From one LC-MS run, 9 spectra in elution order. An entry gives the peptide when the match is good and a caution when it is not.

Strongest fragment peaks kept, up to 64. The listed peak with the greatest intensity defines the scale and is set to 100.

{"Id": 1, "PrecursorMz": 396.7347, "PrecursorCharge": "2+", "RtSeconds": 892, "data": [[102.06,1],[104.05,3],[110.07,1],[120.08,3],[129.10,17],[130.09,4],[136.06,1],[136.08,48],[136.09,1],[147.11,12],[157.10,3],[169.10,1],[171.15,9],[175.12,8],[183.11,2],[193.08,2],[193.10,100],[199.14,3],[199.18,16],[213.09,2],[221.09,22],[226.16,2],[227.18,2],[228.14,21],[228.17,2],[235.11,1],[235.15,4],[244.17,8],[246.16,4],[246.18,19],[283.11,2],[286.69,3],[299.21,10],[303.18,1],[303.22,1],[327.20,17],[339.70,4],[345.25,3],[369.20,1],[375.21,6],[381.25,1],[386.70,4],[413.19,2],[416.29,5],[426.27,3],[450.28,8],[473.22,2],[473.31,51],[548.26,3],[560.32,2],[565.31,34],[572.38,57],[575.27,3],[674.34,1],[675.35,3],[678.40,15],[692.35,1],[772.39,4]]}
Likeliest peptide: GYVGAVVK (prob. 0.95)
Calculated monoisotopic mass: 791.4541 Da
Error: +0.9 ppm
Measured neutral mass: 791.455 Da
Peak annotations:
* 129.10 = y1-18
* 130.09 = y1-17
* 136.08 = Imm-Y
* 147.11 = y1
* 157.10 = int. VG
* 171.15 = int. VV-28
* 193.10 = a2
* 199.14 = int. VV
* 221.09 = b2
* 228.14 = int. VGA
* 228.17 = y2-18
* 246.18 = y2
* 286.69 = y6(2+)
* 327.20 = int. VGAV
* 345.25 = y3
* 416.29 = y4
* 473.31 = y5
* 572.38 = y6

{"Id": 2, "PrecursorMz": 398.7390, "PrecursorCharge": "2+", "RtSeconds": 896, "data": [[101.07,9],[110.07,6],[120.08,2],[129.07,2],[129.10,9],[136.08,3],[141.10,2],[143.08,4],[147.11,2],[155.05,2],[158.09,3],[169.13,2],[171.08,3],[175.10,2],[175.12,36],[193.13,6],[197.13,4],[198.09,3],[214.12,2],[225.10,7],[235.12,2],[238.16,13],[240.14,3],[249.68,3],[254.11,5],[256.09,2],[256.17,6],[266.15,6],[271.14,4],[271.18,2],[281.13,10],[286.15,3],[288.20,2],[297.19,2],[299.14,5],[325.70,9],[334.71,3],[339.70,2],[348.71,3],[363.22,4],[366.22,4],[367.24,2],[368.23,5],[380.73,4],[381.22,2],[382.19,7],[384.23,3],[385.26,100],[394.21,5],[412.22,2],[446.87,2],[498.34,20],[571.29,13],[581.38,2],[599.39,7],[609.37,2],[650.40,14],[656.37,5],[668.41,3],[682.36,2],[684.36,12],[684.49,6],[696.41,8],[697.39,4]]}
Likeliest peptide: VPAGSPLR (prob. 0.60)
Measured neutral mass: 795.463 Da
Peak annotations:
* 158.09 = y1-17
* 169.13 = a2
* 175.12 = y1
* 197.13 = b2
* 271.18 = y2-17
* 288.20 = y2
* 367.24 = y3-18
* 368.23 = y3-17
* 384.23 = a5
* 385.26 = y3
* 394.21 = b5-18
* 412.22 = b5
* 697.39 = y7

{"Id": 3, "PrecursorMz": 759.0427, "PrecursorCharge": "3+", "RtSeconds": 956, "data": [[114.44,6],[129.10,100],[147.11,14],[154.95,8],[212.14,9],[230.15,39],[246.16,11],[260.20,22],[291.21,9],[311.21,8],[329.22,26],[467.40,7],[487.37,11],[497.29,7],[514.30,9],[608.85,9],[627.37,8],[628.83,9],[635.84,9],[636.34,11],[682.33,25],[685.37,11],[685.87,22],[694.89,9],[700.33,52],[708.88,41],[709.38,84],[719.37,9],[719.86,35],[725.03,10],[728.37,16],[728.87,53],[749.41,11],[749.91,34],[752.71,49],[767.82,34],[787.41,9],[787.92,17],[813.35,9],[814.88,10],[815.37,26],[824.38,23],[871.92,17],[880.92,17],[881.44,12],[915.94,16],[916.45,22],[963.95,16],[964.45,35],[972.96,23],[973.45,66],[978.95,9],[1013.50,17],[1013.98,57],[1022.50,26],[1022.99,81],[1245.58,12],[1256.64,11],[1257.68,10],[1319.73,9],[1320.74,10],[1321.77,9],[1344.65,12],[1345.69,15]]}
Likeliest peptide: no peptide assigned
Measured neutral mass: 2274.106 Da

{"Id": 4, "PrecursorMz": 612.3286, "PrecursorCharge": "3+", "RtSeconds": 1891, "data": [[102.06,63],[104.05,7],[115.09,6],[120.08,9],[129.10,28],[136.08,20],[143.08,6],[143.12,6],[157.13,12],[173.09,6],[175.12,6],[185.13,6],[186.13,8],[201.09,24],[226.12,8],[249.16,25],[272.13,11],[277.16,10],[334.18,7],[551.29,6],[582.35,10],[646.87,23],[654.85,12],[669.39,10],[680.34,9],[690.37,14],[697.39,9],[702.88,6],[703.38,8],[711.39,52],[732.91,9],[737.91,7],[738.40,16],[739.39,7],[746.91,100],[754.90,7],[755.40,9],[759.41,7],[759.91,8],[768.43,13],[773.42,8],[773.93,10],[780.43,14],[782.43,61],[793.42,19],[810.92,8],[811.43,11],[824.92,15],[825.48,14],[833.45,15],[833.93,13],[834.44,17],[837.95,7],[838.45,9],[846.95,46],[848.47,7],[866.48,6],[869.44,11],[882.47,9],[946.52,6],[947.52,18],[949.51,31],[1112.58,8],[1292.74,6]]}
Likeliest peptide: no peptide assigned
Measured neutral mass: 1833.964 Da

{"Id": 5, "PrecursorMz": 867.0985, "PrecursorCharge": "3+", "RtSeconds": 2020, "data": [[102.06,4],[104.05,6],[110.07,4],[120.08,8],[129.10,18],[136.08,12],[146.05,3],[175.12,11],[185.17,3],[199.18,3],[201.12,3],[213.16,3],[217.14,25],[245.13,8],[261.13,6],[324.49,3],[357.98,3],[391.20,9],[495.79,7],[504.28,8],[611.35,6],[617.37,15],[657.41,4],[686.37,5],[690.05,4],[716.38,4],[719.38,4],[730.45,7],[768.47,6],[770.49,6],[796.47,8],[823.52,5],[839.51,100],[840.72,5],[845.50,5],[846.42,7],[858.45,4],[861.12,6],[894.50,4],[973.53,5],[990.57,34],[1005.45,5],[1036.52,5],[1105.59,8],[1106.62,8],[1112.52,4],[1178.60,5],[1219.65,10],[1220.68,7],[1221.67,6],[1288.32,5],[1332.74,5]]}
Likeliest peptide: unidentified
Measured neutral mass: 2598.274 Da

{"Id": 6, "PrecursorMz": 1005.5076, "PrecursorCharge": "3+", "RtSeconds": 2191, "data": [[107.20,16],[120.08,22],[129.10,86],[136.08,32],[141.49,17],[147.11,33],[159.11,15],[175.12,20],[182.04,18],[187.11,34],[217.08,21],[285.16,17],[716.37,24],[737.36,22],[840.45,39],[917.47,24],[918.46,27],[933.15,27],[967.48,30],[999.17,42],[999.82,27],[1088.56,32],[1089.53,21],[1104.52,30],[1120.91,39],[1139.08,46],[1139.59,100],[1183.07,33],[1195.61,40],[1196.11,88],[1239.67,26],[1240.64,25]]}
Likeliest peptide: unassigned
Measured neutral mass: 3013.501 Da

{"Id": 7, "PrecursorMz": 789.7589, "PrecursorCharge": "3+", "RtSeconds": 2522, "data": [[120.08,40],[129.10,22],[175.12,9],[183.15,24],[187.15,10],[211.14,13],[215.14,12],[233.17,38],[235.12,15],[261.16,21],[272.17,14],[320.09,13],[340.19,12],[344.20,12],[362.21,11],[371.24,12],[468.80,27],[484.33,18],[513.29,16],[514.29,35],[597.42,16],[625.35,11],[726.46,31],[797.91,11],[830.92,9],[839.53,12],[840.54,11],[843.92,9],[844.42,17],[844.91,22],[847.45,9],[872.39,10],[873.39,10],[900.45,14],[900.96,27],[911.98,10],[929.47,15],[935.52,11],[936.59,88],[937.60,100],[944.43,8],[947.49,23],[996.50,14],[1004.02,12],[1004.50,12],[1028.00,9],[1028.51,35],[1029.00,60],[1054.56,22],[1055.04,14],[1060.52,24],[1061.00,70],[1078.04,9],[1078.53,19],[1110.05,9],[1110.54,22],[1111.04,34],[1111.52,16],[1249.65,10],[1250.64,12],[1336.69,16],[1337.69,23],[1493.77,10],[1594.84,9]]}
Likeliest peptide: no peptide assigned
Measured neutral mass: 2366.255 Da

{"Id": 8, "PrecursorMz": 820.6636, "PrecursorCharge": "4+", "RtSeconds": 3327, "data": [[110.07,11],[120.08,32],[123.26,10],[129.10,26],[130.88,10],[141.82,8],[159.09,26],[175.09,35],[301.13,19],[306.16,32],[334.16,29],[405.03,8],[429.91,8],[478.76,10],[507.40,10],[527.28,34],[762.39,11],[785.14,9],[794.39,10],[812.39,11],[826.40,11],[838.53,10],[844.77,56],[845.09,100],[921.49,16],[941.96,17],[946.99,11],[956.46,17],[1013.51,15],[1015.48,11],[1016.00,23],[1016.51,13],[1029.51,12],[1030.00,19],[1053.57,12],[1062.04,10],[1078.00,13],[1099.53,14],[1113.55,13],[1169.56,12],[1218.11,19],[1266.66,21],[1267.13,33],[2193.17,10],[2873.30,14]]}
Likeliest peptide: no reliable match
Measured neutral mass: 3278.625 Da

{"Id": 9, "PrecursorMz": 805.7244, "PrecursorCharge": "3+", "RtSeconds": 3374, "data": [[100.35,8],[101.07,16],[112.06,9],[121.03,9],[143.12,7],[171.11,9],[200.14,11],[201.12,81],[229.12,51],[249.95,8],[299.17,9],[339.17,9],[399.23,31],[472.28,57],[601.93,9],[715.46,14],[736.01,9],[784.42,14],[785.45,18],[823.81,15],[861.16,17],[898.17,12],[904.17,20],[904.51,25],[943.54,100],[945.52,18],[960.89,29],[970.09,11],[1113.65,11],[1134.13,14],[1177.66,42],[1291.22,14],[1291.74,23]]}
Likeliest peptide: unidentified
Measured neutral mass: 2414.151 Da

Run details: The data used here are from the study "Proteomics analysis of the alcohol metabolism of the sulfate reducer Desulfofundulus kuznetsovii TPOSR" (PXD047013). The sample was prepared from Desulfofundulus sp. TPOSR. Cell pellets sonicated in Tris-HCl, reduced (DTT), denatured (urea), alkylated (acrylamide), protein aggregation capture on magnetic beads, trypsin digestion, C8 cleanup; nanoLC C18 50 min gradient, Orbitrap Exploris 480 MS/MS, label-free quantification. Experimental condition: strain: TPOSR (DSM 110707); genome: GCF_011393055.1; material: cells; treatment: lactate (20 mM) as electron donor; time: mid-exponential phase. Digest: trypsin. Precursors were fragmented using HCD; instrument: Orbitrap Exploris 480.